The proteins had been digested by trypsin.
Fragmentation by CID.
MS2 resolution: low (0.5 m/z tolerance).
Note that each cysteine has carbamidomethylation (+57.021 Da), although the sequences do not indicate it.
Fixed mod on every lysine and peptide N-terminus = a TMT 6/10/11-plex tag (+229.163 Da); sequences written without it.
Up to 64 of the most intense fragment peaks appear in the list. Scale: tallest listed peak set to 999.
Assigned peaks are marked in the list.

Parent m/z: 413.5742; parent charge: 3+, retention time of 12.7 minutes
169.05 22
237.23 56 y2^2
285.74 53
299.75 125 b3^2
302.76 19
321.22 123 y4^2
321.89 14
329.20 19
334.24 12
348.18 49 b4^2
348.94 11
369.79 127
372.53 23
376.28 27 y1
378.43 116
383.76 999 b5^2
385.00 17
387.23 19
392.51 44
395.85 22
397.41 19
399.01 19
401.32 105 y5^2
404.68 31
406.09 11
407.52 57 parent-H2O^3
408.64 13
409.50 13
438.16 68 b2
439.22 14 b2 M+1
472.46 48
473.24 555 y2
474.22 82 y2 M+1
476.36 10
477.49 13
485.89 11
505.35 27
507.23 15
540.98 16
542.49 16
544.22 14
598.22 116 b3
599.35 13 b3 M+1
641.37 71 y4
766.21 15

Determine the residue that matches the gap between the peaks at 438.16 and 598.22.
Observed difference: 160.06. Matching residue: cysteine (C) with carbamidomethylation. Residue mass: 160.03.

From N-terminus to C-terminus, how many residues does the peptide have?
Residue count: 7.

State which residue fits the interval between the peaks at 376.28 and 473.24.
The step is 96.96; proline (P) has residue mass 97.05 and matches it.

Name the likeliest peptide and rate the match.
1) AHCPAPK [0.99]

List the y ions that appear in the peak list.
y1, y2, y4 and y5.